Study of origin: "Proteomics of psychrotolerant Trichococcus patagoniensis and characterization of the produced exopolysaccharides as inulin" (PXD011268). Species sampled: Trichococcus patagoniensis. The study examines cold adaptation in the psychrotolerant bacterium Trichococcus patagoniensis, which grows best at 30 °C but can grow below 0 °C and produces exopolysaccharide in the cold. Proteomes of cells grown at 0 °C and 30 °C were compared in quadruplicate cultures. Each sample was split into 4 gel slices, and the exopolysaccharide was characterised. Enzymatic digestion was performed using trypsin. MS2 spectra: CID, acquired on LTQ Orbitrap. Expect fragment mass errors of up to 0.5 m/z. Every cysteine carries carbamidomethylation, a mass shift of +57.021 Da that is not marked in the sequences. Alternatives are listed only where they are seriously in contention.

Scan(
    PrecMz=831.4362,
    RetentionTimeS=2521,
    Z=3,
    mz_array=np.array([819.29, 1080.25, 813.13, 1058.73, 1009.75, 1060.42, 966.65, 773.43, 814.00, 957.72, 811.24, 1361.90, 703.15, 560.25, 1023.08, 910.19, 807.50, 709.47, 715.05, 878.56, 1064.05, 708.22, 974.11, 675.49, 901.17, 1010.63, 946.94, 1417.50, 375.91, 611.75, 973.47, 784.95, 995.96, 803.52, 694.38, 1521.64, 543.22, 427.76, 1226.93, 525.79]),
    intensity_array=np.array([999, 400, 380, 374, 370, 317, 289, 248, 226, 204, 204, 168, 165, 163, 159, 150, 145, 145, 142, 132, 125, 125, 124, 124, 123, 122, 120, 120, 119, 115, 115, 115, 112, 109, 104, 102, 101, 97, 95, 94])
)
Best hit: IVLAQLQDM[+15.9949]QAGDFSDALIAQTK (confidence 60%)
Peak labels:
ion	m/z
y5-NH3	543.22
y5	560.25
b20²⁺	1058.73